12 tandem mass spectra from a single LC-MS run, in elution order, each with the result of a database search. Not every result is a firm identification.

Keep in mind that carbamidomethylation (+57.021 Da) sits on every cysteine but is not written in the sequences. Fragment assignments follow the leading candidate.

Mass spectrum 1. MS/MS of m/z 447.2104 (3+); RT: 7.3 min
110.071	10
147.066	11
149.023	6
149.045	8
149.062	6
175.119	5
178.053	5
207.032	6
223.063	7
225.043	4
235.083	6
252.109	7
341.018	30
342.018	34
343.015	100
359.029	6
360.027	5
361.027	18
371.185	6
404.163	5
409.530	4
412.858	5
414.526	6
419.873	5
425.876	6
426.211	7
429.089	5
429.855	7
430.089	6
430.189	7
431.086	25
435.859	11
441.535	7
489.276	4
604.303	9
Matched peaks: 110.071 immonium H; 175.119 y1; 235.083 b2-NH3; 252.109 b2; 371.185 y6(2+); 425.876 precursor-CH4SO(3+); 426.211 precursor-CH4SO(3+)+i; 441.535 precursor-NH3(3+); 489.276 y4; 604.303 y5
Proposed peptides:
  NHTM(ox)VHDQVSR | probable
Calculated mass: 1338.6099 Da
Precursor mass error: -0.4 ppm
Matched intensity: 17%
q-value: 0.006
Order taken from the database: N1-H2, T3-V5, Q8-S10

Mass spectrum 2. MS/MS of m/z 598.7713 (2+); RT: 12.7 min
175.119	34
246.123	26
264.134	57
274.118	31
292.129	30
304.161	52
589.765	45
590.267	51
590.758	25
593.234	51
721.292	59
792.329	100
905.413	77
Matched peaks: 175.119 y1; 264.134 a2; 274.118 b2-H2O; 292.129 b2; 304.161 y2; 589.765 precursor-H2O(2+); 590.267 precursor-H2O(2+)+i; 593.234 y4; 721.292 y5; 792.329 y6; 905.413 y7
Proposed peptides:
  QYIAQCEER | confident
Calculated mass: 1195.5292 Da
Precursor mass error: -0.9 ppm
Matched intensity: 92%
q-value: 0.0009
Order taken from the database: Q1-Y2, C6-E7

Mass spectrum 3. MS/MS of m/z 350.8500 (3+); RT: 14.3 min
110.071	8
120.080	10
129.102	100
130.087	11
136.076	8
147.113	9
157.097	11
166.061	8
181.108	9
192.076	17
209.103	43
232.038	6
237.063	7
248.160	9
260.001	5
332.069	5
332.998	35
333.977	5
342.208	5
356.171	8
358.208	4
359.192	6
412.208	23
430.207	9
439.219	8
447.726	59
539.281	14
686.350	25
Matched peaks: 110.071 immonium H; 120.080 immonium F; 129.102 a2; 130.087 y1-NH3; 136.076 immonium Y; 147.113 y1; 157.097 b2; 181.108 internal-AH-CO; 209.103 internal-AH; 248.160 y2; 356.171 internal-AHF; 358.208 y3-H2O; 359.192 y3-NH3; 412.208 y6(2+); 447.726 y7(2+); 539.281 y4; 686.350 y5
Proposed peptides:
  GVAHFYQTK | confident
Calculated mass: 1049.5294 Da
Precursor mass error: -1.2 ppm
Matched intensity: 76%
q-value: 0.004
Order taken from the database: G1-V2, Y6-Q7

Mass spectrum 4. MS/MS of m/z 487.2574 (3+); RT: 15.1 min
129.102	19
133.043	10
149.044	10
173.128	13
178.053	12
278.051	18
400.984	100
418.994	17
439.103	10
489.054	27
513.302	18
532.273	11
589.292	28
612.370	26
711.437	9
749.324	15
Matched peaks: 129.102 y1-H2O; 133.043 immonium C(cam); 513.302 b5; 532.273 y6; 589.292 y7; 612.370 b6; 711.437 b7; 749.324 y8
Proposed peptides:
  KGEVVVVCGPSGSGK | probable
Calculated mass: 1458.7501 Da
Precursor mass error: +0.2 ppm
Matched intensity: 39%
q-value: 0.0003
Order taken from the database: K1-V5, P10-K15

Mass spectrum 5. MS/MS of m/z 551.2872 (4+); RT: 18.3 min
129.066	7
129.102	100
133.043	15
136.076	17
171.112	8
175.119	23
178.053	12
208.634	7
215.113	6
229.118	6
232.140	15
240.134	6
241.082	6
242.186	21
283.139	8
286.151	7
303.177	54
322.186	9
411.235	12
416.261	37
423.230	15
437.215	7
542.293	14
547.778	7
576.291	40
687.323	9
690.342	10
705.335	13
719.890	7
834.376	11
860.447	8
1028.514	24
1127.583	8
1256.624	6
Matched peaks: 129.066 internal-AG; 133.043 immonium C(cam); 136.076 immonium Y; 175.119 y1; 208.634 y4(2+); 215.113 y2-NH3; 229.118 internal-VE; 232.140 y2; 242.186 b2; 283.139 internal-PGQ; 286.151 y3-NH3; 303.177 y3; 411.235 internal-KPGQ; 416.261 y4; 576.291 y5; 687.323 y6-H2O; 705.335 y6; 834.376 y7
Proposed peptides:
  LKPGQKPQQTYVEECLAGR | probable
Calculated mass: 2201.1263 Da
Precursor mass error: -3.0 ppm
Matched intensity: 56%
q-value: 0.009
Order taken from the database: L1-K2, P3-V12

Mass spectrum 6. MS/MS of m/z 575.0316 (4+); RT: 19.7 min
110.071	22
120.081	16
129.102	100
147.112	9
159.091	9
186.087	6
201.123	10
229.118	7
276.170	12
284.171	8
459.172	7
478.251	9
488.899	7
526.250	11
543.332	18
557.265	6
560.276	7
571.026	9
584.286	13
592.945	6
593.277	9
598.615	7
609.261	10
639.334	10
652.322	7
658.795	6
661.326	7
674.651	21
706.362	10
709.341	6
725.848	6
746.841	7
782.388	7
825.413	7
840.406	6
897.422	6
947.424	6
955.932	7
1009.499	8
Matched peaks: 110.071 immonium H; 120.081 immonium F; 129.102 y1-H2O; 147.112 y1; 186.087 internal-QG; 201.123 internal-LD-CO; 229.118 internal-LD; 276.170 b2; 284.171 y2; 459.172 internal-LDDD; 478.251 y4; 557.265 b9(2+); 560.276 y15(3+); 584.286 y11-NH3(2+); 593.277 y5; 598.615 y16(3+); 652.322 y12-H2O(2+); 661.326 y12(2+); 674.651 y18(3+); 706.362 y6; 725.848 y13(2+); 746.841 b13(2+); 782.388 y14(2+); 897.422 y16(2+)
Proposed peptides:
  FKLDDDLEHQGGHVLDHGHK | confident
Calculated mass: 2296.0985 Da
Precursor mass error: -0.5 ppm
Matched intensity: 72%
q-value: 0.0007
Order taken from the database: F1-K2, L3-D4, Q10-H13, H17-G18

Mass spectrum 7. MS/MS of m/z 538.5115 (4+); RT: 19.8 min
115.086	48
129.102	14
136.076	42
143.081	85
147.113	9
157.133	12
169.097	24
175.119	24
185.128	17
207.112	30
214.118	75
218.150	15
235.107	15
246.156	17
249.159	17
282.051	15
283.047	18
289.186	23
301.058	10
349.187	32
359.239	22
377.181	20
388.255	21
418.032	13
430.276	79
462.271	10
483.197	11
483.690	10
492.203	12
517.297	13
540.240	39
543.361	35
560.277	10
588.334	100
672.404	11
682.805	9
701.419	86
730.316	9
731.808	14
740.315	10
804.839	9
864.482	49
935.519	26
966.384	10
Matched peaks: 175.119 y1; 246.156 y2; 359.239 y3; 430.276 y4; 483.197 b9-H2O(2+); 483.690 b9-NH3(2+); 492.203 b9(2+); 540.240 b5-H2O; 543.361 y5; 672.404 y6; 682.805 b13(2+); 731.808 b14-NH3(2+); 740.315 b14(2+); 804.839 b15(2+)
Proposed peptides:
  QGKEDCHGAPLGNDEIALAR | probable
Calculated mass: 2150.0175 Da
Precursor mass error: -0.3 ppm
Matched intensity: 26%
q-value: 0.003
Order taken from the database: Q1-A9, P10-N13
Looks chimeric with: AAAYIAEVAAK, 2+, precursor 539.30. Ions: 143.081 b2; 147.113 y1; 214.118 b3; 218.150 y2; 289.186 y3; 377.181 b4; 388.255 y4; 517.297 y5; 588.334 y6; 701.419 y7; 864.482 y8; 935.519 y9

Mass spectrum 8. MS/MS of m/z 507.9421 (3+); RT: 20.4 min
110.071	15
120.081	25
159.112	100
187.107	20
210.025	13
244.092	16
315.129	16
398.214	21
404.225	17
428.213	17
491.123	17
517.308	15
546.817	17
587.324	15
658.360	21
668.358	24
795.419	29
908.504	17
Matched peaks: 110.071 immonium H; 159.112 a2; 187.107 b2; 244.092 internal-NE; 315.129 internal-NEA; 398.214 y7(2+); 428.213 internal-NEAL; 546.817 y10(2+); 587.324 y5; 658.360 y6; 668.358 y12(2+); 795.419 y7; 908.504 y8
Proposed peptides:
  SVNEALLHAGIQNR | probable
Calculated mass: 1520.8059 Da
Precursor mass error: -1.0 ppm
Matched intensity: 79%
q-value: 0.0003
Order taken from the database: S1-V2, N3-E4, A5-L6, G10-R14

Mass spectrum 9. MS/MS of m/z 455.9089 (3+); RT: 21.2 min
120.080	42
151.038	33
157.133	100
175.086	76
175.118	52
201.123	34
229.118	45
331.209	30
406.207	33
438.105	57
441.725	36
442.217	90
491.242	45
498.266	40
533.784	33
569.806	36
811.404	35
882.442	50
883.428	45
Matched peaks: 175.118 y1; 201.123 a2; 229.118 b2; 331.209 y3; 406.207 y7(2+); 441.725 y8(2+); 498.266 y9(2+); 533.784 y10(2+); 811.404 y7; 882.442 y8
Proposed peptides:
  LDAALADDHLGVR | confident
Calculated mass: 1364.7048 Da
Precursor mass error: +0.0 ppm
Matched intensity: 43%
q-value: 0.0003
Order taken from the database: L1-D2, D7-L10, G11-V12

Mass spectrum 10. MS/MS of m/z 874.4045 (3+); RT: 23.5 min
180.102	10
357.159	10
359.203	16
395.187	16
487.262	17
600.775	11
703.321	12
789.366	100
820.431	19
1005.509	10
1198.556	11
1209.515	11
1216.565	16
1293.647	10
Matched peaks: 357.159 internal-PVC; 395.187 y7(2+); 703.321 y12(2+); 789.366 y7; 1198.556 b11-H2O; 1209.515 y10; 1216.565 b11
Proposed peptides:
  IM(ox)DYPTHAASLPVCM(ox)IPNCAATR | possible

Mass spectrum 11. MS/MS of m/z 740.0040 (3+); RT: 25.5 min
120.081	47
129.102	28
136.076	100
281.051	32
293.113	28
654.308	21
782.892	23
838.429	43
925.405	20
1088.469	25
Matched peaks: 120.081 immonium F; 129.102 y1-H2O; 136.076 immonium Y; 293.113 internal-YE; 654.308 y5; 838.429 y7; 925.405 b7; 1088.469 b8
Proposed peptides:
  AFEERYEYYEALTEYNK | probable
Calculated mass: 2216.9902 Da
Precursor mass error: -0.0 ppm
Matched intensity: 85%
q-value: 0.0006
Order taken from the database: A1-E7, Y9-E10, A11-L12, T13-K17

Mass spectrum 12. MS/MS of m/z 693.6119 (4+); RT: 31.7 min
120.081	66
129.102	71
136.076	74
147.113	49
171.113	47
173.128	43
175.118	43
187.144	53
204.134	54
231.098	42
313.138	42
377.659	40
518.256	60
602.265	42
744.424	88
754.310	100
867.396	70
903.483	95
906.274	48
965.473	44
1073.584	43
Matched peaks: 120.081 immonium F; 175.118 y1; 231.098 internal-TE; 313.138 b5(2+); 377.659 b6(2+); 518.256 y4; 744.424 y6; 754.310 b6; 867.396 b7; 903.483 y15(2+); 1073.584 y9
Proposed peptides:
  RHESDELVTNFELKTEVLLDEVR | probable
Calculated mass: 2770.4137 Da
Precursor mass error: +1.7 ppm
Matched intensity: 57%
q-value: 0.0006
Order taken from the database: R1-D5, T9-K14, T15-V17, D20-V22

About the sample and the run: Proteins briefly run into SDS-PAGE, excised as a single band, trypsin-digested; peptides analysed by LC-MS/MS on an Orbitrap Astral. Sample conditions: material: biological traces on historical clothing; extract: SDS-PAGE single band, trypsin digest. The digestion used trypsin. The data come from Orbitrap Astral.